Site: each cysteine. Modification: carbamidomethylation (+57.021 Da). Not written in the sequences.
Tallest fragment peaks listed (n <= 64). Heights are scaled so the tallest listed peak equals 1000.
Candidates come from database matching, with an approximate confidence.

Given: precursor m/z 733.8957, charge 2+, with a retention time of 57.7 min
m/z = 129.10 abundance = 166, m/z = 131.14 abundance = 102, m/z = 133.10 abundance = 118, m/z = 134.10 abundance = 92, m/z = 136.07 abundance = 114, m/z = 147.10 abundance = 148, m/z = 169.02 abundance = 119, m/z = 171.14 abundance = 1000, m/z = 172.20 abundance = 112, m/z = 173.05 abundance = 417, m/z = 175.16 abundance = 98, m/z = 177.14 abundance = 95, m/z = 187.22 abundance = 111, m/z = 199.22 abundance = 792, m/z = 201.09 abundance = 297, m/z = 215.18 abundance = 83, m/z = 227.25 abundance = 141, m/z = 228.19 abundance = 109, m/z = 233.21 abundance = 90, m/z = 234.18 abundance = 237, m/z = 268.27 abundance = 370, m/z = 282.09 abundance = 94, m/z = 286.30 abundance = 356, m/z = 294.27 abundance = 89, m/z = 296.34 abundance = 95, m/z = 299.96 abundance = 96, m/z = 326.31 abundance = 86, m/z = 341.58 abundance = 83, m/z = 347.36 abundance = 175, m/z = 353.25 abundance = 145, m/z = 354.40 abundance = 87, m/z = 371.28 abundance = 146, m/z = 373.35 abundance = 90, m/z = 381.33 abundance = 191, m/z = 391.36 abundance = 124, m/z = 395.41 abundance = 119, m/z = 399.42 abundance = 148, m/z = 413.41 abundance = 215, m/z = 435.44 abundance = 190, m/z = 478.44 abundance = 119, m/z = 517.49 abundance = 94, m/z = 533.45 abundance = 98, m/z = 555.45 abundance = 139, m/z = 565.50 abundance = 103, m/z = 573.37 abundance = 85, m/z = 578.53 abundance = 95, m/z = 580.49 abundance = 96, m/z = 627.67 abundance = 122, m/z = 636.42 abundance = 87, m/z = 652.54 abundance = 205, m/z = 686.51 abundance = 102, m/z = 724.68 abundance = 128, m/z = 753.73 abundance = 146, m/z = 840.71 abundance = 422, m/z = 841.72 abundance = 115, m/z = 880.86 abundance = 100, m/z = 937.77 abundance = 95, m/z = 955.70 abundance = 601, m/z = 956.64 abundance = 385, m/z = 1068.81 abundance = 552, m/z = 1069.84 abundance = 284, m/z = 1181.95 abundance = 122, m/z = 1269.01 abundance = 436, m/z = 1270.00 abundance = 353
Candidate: VVSLLDSTSSMLSK - secure, 99%
Modified residues: none
Formula: C62H111N15O23S
Precursor mass error: +4.8 ppm
Explained intensity: 59%
Bonds covered: 12 of 13
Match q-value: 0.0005
From protein: Rhophilin-2 (RHPN2, A0A8D0Q766)
Position in protein: 590-603
Precursor neutral mass: 1465.777 Da
Order not fixed by the main ion series: none
Assigned peaks:
y1 +K 147.10
y2 +S 234.18
y3 +L 347.36
y4 +M 478.44
y5 +S 565.50
y6 +S 652.54
y7 +T 753.73
y8 +S 840.71
y9 +D 955.70
y10 +L 1068.81
y11 +L 1181.95
y12 +S 1269.01
b2 +VV 199.22
b3 +S 286.30
b4 +L 399.42
b6 +LD 627.67
b3-H2O 268.27
b4-H2O 381.33
a2 171.14
y8 isotope 841.72
y9 isotope 956.64
y10 isotope 1069.84
y12 isotope 1270.00

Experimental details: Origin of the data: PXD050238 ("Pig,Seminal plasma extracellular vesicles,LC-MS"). The sample under study is from Sus scrofa domesticus. Conditions of this sample: strain: Yorkshire; material: seminal plasma extracellular vesicles; extract: ultracentrifugation-isolated vesicles, urea lysis, FASP trypsin digest. The proteins underwent trypsin digestion. Fragment spectra were generated by HCD and measured on Orbitrap Fusion. Expect fragment mass errors of up to 0.5 m/z.